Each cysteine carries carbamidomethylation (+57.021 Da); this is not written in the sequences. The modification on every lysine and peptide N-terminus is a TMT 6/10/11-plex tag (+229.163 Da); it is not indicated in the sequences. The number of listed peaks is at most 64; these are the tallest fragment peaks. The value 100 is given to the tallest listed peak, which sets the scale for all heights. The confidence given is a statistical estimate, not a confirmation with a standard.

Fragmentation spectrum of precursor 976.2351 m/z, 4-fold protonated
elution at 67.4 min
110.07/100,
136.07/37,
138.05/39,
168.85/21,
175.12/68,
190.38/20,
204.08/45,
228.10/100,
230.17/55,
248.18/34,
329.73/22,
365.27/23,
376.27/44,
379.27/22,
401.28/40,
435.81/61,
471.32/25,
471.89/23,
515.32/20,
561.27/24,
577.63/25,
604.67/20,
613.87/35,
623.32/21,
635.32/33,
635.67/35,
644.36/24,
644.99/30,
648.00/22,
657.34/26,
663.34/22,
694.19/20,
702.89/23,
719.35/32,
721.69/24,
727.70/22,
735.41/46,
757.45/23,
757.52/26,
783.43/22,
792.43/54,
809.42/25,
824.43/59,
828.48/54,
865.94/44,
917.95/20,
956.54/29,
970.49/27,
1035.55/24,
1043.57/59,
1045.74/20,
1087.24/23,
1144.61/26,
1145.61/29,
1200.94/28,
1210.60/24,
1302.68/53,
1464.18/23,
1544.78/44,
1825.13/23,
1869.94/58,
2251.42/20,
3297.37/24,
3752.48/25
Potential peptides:
1. KAVLASM[+15.9949]DNENM[+15.9949]HTPDIGGQGTTSQAIQDIIR (0.99)
Modifications: oxidation on M7 and oxidation on M12
Calculated mass: 3900.9715 Da
Bond coverage: 17 of 31
Organism: Mus musculus
Neutral mass: 3900.911 Da
Fragment ions:
- Imm-H, 110.07
- y1+, 175.12
- b4++, 435.81
- y9+, 1043.57
- b11++, 824.43
- y18+, 1869.94
- tag ion, 230.17
- y7+, 828.48
- y12+, 1302.68
- y15+, 1544.78
- y3+, 401.28
- y8+, 956.54
- y10+ 13C, 1145.61
- y10+, 1144.61
- b3+, 757.52
- b5++, 471.32
- y5+, 644.36
- b9++, 702.89
- y6+, 757.45
- b3++, 379.27
- b2++, 329.73

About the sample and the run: The sample was prepared from Mus musculus. Striatal proteins digested on S-Trap with trypsin/LysC, TMT 11-plex labelled, pooled, high-pH reversed-phase fractionated into 24 fractions; nanoLC on C18 with Orbitrap Exploris 240 plus FAIMS Pro (CV -45/-60), HCD MS/MS. Sample details: run type: fraction series; material: striatum; mixed conditions: vehicle + L-dopa and sitagliptin + L-dopa; fraction: fraction 11. enzyme=trypsin. Mass spectrometer Orbitrap Exploris 240, fragmentation HCD.